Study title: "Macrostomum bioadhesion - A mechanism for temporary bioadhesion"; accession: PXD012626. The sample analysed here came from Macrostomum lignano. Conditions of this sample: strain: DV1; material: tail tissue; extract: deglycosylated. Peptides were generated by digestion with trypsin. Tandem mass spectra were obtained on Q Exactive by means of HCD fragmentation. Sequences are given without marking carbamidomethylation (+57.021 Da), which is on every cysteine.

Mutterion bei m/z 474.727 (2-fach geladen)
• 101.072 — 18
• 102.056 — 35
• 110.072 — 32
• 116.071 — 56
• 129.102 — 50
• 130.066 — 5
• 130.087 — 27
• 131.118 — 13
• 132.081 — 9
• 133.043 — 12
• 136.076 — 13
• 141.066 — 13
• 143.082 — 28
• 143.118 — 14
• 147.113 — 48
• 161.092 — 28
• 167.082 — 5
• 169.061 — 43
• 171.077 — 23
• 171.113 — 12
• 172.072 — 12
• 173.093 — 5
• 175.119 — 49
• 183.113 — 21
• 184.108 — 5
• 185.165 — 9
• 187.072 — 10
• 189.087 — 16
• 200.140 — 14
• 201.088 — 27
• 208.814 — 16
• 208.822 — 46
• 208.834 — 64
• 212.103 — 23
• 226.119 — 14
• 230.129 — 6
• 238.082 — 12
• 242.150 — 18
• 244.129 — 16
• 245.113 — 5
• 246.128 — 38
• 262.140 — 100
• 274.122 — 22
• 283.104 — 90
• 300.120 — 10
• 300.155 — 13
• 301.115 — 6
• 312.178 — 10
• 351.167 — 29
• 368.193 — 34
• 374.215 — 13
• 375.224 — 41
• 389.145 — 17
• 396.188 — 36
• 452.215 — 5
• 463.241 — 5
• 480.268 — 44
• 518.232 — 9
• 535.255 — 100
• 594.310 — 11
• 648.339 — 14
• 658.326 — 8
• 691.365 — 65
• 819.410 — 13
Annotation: y1 (147.113), y2 (262.140), y3 (375.224), y4 (535.255), y5 (648.339), y7 (819.410), b2 (187.072), b3 (301.115), y1-H2O (129.102), y1-NH3 (130.087), y2-H2O (244.129), y2-NH3 (245.113), y4-NH3 (518.232), b2-H2O (169.061), b3-H2O (283.104), b4-H2O (396.188), a1 (102.056), imm(C(cam)) (133.043)
Candidates:
1) EGNICIDK (prob. 0.99)
Formula: C38H65N11O15S
Theoretical neutral mass: 947.4382 Da
Bonds covered: 7 of 7
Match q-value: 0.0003
Measured neutral mass: 947.439 Da
Order not fixed by the main ion series: none